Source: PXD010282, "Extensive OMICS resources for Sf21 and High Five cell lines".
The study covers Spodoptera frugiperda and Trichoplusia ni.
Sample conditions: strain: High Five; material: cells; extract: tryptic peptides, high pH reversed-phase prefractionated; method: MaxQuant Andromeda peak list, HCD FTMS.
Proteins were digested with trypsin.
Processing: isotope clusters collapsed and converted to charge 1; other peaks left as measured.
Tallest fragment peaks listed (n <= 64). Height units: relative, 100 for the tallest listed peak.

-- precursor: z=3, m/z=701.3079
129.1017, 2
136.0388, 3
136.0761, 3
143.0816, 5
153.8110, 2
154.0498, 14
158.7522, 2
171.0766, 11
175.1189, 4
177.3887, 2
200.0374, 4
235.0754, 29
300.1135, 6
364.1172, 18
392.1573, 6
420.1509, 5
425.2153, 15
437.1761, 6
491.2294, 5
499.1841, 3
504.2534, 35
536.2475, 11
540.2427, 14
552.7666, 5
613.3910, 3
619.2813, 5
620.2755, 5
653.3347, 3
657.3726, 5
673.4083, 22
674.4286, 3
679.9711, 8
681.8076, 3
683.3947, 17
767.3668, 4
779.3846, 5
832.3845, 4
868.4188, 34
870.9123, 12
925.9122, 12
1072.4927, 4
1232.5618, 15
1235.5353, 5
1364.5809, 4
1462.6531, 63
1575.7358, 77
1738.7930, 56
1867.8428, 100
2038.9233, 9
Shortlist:
* SM[Oxidation]EYLTEERDNVDGTGNR, 99%
Molecular formula: C83H132N26O36S | Monoisotopic mass: 2100.9018 Da | Cleavages seen: 9 of 17 | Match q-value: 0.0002 | Source protein: Protein ultraspiracle homolog (LOC113501062, A0A7E5WB10) | Protein positions: 297-314 | Observed mass: 2100.902 Da
What each peak is: 1867.84: y_16; 1575.74: y_14; 1462.65: y_13; 1738.79: y_15; 504.25: y_5; 235.08: b_2; 364.12: b_3; 1232.56: y_11; 925.91: y_16-NH3^2+; 171.08: b_2-CH4SO; 679.97: p-CH4SO^3+; 619.28: y_6; 832.38: y_8; 175.12: y_1; 136.08: immonium Y